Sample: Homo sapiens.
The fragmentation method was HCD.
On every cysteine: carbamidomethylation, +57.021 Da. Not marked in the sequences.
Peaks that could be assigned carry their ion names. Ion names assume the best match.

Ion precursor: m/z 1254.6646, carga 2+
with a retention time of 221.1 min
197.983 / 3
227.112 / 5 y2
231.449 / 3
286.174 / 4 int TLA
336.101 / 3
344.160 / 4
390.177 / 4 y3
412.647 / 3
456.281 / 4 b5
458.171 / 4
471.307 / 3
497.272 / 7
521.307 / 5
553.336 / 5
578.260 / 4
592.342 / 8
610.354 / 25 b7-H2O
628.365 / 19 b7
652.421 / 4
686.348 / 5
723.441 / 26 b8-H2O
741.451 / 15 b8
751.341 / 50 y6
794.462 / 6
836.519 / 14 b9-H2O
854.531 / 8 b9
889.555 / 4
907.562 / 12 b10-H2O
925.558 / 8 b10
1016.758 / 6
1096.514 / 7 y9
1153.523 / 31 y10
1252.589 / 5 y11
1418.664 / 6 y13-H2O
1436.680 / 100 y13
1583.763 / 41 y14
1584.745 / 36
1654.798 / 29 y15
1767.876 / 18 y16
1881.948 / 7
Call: LGTLATALLAFPSVGPTFPTYYAH (confidence 0.99)
Mods: none
Monoisotopic mass: 2507.3100 Da
Precursor error: +1.8 ppm
Share of listed intensity explained: 78%
Cleavages seen: 12 of 23
From protein: Midasin (MDN1, Q9NU22)
Residues: 3432-3455
Species: Homo sapiens